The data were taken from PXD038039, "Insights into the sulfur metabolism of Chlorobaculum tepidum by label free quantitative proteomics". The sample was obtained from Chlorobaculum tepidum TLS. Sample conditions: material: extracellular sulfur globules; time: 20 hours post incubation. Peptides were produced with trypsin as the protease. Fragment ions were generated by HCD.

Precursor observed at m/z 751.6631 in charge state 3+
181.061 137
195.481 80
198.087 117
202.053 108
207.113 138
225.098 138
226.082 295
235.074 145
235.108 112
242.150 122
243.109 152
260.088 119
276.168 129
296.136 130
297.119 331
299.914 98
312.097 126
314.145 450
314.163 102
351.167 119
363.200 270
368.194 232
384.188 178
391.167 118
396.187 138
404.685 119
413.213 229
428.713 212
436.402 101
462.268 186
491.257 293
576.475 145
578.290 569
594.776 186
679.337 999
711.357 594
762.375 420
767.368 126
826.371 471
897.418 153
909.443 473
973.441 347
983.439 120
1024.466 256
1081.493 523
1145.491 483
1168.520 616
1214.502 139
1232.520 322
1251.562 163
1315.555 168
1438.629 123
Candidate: QNAVTTTSAM(ox)SGDFM(ox)TSQSTR
Posterior probability: 99%
Modifications: oxidation on M10 and oxidation on M15; Matched intensity: 69%; Bond coverage: 12 of 20; Protein: GTP cyclohydrolase 1 (folE, Q8KEA8); Position in protein: 194-214; Protein's organism: Chlorobaculum tepidum; Neutral mass: 2251.967 Da; Order not shown by the fragments: Q1-N2, T5-M10, G12-D13, T20-R21
Fragment matches: y6 = 679.337 | y11-CH4SO = 1168.520 | y5 = 578.290 | y10-CH4SO = 1081.493 | y10 = 1145.491 | y8-CH4SO = 909.443 | y7 = 826.371 | b3 = 314.145 | y7-CH4SO = 762.375 | y8 = 973.441 | b3-NH3 = 297.119 | y11 = 1232.520 | b2-NH3 = 226.082 | y4 = 491.257 | y3 = 363.200 | y9-CH4SO = 1024.466 | b4 = 413.213 | y12-CH4SO = 1315.555 | b2 = 243.109 | M(ox)S internal = 235.074 | y11-H2O = 1214.502 | b2-H2O = 225.098 | b4-NH3 = 396.187 | b3-H2O = 296.136 | y2 = 276.168 | SGD internal = 260.088 | y7-H2O²⁺ = 404.685